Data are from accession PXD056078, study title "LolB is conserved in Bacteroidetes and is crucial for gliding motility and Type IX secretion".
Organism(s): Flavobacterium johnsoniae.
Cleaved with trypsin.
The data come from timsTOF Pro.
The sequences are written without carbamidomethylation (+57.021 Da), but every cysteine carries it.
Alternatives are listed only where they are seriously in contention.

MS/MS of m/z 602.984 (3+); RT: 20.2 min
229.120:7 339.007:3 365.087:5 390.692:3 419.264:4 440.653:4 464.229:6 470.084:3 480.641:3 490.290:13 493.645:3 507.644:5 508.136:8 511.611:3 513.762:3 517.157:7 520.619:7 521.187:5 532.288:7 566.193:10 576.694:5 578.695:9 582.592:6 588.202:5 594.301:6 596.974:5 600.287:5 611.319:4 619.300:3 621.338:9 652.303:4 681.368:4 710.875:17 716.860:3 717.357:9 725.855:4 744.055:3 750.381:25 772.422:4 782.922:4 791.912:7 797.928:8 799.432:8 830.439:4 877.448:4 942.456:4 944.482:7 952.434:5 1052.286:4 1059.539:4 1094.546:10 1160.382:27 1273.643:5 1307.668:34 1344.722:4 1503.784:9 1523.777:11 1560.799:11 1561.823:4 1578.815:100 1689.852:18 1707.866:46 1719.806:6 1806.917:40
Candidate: VEGTISKNDLEMASGKK (firm)
Mods: none | Chemical formula: C75H131N21O28S | Calculated mass: 1805.9193 Da | Bond coverage: 9 of 16 | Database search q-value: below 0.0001
Marked peaks:
y15 1578.815
y16 1707.866
y12 1307.668
y7 750.381
y16-H2O 1689.852
y13^2 710.875
y5 490.290
y15-H2O 1560.799
y6 621.338
y14-H2O 1503.784
b2 229.120
b9 944.482
b9-NH3^2 464.229
precursor-H2O^3 596.974
y4 419.264